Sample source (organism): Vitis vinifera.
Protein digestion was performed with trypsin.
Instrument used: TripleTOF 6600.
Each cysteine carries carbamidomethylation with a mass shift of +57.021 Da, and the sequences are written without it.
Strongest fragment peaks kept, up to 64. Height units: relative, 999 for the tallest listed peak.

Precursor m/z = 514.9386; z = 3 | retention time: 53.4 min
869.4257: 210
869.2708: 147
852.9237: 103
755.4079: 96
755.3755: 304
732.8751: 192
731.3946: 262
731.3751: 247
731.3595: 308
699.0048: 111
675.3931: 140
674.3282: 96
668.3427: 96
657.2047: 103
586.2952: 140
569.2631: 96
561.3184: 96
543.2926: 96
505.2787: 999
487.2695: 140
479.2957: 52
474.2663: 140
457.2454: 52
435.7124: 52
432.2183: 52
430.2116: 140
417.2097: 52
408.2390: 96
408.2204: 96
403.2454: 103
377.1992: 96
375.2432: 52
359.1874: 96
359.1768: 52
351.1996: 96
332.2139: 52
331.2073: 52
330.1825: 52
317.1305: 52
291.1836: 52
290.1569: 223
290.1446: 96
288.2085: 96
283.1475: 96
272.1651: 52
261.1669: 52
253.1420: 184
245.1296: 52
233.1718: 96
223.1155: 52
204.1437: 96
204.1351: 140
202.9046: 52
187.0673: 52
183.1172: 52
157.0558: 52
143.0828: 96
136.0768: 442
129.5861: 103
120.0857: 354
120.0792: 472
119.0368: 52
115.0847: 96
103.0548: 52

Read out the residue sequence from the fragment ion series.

The precursor at m/z 514.9386, charge 3+, has a neutral mass of 1541.794 Da.

y series | from C-terminus | start H2O + H+ (19.018):
y2 204.1351: +185.1173 = maybe G + K; order not shown
y3 351.1996: +147.0645 = F
y4 408.2204: +57.0208 = G
y5 505.2787: +97.0583 = P
y6 668.3427: +163.0640 = Y
y7 755.3755: +87.0328 = S
y8 869.4257: +114.0502 = N
Interval from the last y ion to the full peptide (MH+): 673.38 = a gap of unknown composition

b series read N-terminus first; origin at a proton (1.007):
b2 143.0828: +142.0755 = a mass that would fit A + A
b3 290.1446: +147.0618 = F
b4 403.2454: +113.1008 = L/I
b6 561.3184: +158.0730 = maybe A + S, or G + T; order not shown

b 561.3184 plus y 869.4257 differs from the neutral mass plus two protons by 113.06 = L/I

So far the sequence reads {142.0755}FL{158.0730}LNSYPGF{185.1173}, with masses in place of the unread parts. L is written for L/I.

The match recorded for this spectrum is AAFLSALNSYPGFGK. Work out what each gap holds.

AA weighs 142.074, for the gap of 142.0755.
SA weighs 158.069, for the gap of 158.0730.
GK weighs 185.116, for the gap of 185.1173.
Total: 1541.788 Da calculated, 1541.794 Da from the precursor.

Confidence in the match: confident
Peaks accounted for: 115.0847 = a(2), 120.0792 = imm. F, 136.0768 = imm. Y, 143.0828 = b(2), 204.1351 = y(2), 253.1420 = y(5)^2, 272.1651 = internal LSA, 290.1446 = b(3), 351.1996 = y(3), 359.1768 = internal PGFG, 375.2432 = a(4), 403.2454 = b(4), 408.2204 = y(4), 505.2787 = y(5), 543.2926 = b(6)-18, 561.3184 = b(6), 668.3427 = y(6), 755.3755 = y(7), 869.4257 = y(8)